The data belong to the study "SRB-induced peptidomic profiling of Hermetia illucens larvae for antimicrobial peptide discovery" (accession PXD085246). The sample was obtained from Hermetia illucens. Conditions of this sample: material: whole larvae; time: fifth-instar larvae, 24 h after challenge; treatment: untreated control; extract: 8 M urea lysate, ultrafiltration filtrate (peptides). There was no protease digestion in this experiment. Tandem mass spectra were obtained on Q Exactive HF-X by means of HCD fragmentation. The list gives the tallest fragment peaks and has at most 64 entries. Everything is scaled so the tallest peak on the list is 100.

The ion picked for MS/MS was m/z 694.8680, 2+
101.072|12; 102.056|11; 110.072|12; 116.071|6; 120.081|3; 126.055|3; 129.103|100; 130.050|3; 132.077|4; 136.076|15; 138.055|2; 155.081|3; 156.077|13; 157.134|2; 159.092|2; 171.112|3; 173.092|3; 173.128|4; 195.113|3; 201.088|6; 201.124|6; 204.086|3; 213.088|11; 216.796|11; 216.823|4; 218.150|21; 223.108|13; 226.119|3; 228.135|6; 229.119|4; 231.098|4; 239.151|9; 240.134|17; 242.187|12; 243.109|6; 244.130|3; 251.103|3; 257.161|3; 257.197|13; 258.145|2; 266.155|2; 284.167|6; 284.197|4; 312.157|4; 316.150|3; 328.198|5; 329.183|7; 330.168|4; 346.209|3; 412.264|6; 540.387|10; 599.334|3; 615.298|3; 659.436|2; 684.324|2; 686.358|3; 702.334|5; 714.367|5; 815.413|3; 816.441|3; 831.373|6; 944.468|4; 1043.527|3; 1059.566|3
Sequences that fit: {"[Acetyl]-STVDKEELVQKA": "99%"}
PTMs: acetylation on the N-terminus
Molecular formula: C59H101N15O23
Theoretical neutral mass: 1387.7195 Da
From protein: 14-3-3 protein zeta (HERILL_LOCUS14983, A0A7R8V6M9)
Organism: Hermetia illucens
Neutral mass: 1387.721 Da
Order not fixed by the main ion series: D4-K5, K11-A12
Peak identities: {"218.150": "y2", "101.072": "imm(Q)", "213.088": "b2-H2O", "102.056": "a1", "329.183": "y3-NH3", "831.373": "b7", "201.124": "y2-NH3", "328.198": "y3-H2O", "702.334": "b6", "944.468": "b8", "312.157": "b3-H2O", "231.098": "b2", "330.168": "b3", "130.050": "b1", "346.209": "y3", "686.358": "precursor-NH3++", "1043.527": "b9", "1059.566": "y9", "816.441": "y7", "316.150": "internal-TVD", "684.324": "b6-H2O"}